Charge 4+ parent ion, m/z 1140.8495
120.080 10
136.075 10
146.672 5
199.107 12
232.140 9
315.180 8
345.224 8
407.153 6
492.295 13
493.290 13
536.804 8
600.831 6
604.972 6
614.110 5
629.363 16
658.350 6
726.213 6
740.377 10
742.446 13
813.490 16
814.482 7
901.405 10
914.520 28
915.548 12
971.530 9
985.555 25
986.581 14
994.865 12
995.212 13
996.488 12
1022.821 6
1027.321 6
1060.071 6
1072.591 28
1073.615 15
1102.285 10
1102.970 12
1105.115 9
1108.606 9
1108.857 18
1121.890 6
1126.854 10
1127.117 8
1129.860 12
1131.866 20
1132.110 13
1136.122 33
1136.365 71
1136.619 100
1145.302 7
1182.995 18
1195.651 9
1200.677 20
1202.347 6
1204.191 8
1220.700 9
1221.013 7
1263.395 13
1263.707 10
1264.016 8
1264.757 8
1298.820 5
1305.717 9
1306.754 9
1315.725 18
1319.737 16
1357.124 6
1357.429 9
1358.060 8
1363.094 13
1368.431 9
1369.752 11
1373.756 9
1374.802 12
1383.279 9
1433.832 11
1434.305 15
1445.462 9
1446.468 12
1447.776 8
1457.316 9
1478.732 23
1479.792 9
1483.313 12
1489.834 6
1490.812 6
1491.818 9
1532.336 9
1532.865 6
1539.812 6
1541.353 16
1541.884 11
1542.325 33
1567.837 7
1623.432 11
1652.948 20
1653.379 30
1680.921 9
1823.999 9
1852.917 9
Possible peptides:
1. EPTESTQQLNKPEVLEVTLNRPFLFAVYDQSATALHFLGR as its M+1 isotope	0.70
2. EPTESTQQLNKPEVLEVTLN(deam)RPFLFAVYDQSATALHFLGR	0.10
3. EPTESTQQLN(deam)KPEVLEVTLNRPFLFAVYDQSATALHFLGR	0.05
Taxon: Homo sapiens
Ion assignments (best match):
m/z 120.080: Imm-F
m/z 136.075: Imm-Y
m/z 199.107: a2
m/z 232.140: y2
m/z 315.180: y5++
m/z 345.224: y3
m/z 492.295: y4
m/z 493.290: y9++
m/z 536.804: y10++
m/z 600.831: y11++
m/z 629.363: y5
m/z 658.350: y12++
m/z 742.446: y6
m/z 813.490: y7
m/z 901.405: b8
m/z 914.520: y8
m/z 985.555: y9
m/z 994.865: b26+++
m/z 996.488: b9-H2O
m/z 1060.071: b19-H2O++
m/z 1072.591: y10
m/z 1136.365: p-NH3++++
m/z 1136.619: p-NH3++++ M+1
m/z 1200.677: y11
m/z 1305.717: y34+++
m/z 1368.431: y36+++
m/z 1373.756: b24-H2O++
m/z 1447.776: b25-NH3++
m/z 1478.732: y13
m/z 1489.834: y26++
m/z 1491.818: b26++
m/z 1532.336: b27-H2O++
m/z 1541.353: b27++

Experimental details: Source organism: Homo sapiens. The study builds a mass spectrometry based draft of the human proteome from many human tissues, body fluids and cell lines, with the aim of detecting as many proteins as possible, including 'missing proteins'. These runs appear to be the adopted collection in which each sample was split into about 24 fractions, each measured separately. Proteins were cut into peptides with trypsin. Acquired with HCD fragmentation.